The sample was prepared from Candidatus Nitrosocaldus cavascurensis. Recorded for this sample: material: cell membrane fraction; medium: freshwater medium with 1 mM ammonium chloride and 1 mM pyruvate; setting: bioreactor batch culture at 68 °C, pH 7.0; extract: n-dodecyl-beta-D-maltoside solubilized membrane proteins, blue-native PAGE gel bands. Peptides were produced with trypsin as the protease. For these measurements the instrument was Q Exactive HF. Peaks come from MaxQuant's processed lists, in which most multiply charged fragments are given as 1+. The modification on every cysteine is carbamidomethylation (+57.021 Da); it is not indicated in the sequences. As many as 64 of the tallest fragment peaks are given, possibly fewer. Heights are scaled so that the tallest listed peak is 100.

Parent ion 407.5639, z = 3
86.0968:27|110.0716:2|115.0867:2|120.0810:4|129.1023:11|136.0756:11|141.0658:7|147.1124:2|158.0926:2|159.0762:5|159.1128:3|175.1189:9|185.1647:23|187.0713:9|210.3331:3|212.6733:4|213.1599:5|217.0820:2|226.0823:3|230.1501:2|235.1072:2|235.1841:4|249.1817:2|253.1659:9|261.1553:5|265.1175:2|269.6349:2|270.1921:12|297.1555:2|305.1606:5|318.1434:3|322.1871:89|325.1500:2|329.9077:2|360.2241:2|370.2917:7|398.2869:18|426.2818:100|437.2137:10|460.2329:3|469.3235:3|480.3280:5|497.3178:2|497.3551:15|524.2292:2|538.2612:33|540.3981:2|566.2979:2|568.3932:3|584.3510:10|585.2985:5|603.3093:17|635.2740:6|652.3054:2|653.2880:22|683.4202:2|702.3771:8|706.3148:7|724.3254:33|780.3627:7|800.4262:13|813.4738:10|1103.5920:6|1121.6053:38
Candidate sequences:
#1 VAVVGAGMTLFR	0.90
PTMs: none | Chemical formula: C55H93N15O14S | Mass error: -4.0 ppm | Share of listed intensity explained: 43% | Bonds covered: 5 of 11 | Species: Candidatus Nitrosocaldus | Observed mass: 1219.670 Da | Residues the ladder does not order: A2-G5, G7-L10
Labelled peaks:
ion	m/z
L/I immonium	86.10
F immonium	120.08
y1-NH3	158.09
y1	175.12
internal LF	261.16
y2-NH3	305.16
y2	322.19
b5	426.28
b6	497.32
y11-H2O	1103.59
y11	1121.61